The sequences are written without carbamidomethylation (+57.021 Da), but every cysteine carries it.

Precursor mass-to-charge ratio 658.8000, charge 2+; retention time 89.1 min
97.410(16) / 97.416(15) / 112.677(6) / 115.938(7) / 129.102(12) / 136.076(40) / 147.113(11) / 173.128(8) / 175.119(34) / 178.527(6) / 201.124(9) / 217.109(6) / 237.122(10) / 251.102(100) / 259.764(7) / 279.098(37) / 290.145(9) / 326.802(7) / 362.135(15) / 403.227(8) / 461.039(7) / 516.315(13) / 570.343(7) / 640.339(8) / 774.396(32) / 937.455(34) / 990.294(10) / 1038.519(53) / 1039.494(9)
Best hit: DYTYEELLN(+0.98)R
Conf.: almost certain, 99%
Modifications: deamidation on N9 | Elemental formula: C58H85N13O22 | Monoisotopic mass: 1315.5932 Da | Cleavages seen: 7 of 9
Peak annotations:
- 175.12: y1+
- 290.15: y2+
- 403.23: y3+
- 516.32: y4+
- 774.40: y6+
- 937.46: y7+
- 1038.52: y8+
- 279.10: b2+
- 362.14: b3-H2O+
- 251.10: a2+
- 136.08: Y immonium

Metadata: Derived from Homo sapiens. The peptides result from digestion with trypsin. Fragmentation by HCD.